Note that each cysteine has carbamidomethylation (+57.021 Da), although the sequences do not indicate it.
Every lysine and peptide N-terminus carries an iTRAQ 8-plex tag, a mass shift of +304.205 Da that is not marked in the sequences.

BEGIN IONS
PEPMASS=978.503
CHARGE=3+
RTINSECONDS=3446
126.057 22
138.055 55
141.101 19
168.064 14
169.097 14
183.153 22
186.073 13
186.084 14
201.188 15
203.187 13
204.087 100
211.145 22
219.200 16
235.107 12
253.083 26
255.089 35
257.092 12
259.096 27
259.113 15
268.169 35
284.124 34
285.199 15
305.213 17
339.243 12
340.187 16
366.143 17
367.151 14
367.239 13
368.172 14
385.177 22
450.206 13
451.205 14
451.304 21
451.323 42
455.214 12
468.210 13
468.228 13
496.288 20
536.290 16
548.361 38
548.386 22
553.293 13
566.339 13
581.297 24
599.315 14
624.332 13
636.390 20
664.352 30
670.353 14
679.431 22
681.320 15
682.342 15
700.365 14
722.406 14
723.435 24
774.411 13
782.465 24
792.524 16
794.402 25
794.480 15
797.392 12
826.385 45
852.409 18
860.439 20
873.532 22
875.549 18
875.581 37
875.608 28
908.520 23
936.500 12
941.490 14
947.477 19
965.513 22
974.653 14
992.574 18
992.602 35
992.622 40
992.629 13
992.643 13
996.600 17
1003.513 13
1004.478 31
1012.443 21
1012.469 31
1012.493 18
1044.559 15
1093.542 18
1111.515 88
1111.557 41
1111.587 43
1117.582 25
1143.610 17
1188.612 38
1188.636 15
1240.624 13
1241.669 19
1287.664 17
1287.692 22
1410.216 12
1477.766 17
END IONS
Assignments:
m/z 451.323: y(1)
m/z 548.361: y(2)
m/z 782.465: y(4)
m/z 992.602: y(6)
m/z 664.352: y(9)^2
m/z 826.385: b(4)
m/z 1012.469: b(5)
m/z 1111.557: b(6)
m/z 1477.766: b(10)
m/z 1241.669: y(19)-H2O^2
m/z 1093.542: b(6)-H2O
m/z 305.213: cleaved tag
Top hit: ENYDWVPLGVEFGMPLFSPK
Conf.: 90%
Other candidates: none in contention
Molecular formula: C125[13C]14H205N29[15N]2O36S | Theoretical neutral mass: 2932.5295 Da | Bond coverage: 9 of 19 | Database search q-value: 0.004 | Measured neutral mass: 2932.487 Da

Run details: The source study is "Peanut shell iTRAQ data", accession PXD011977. Taxonomy: Arachis hypogaea. Experimental condition: run type: fraction series; material: shell; extract: high-pH reversed-phase peptide fraction; itraq channels: mixed treatment conditions. enzyme=trypsin. Instrument: TripleTOF 5600.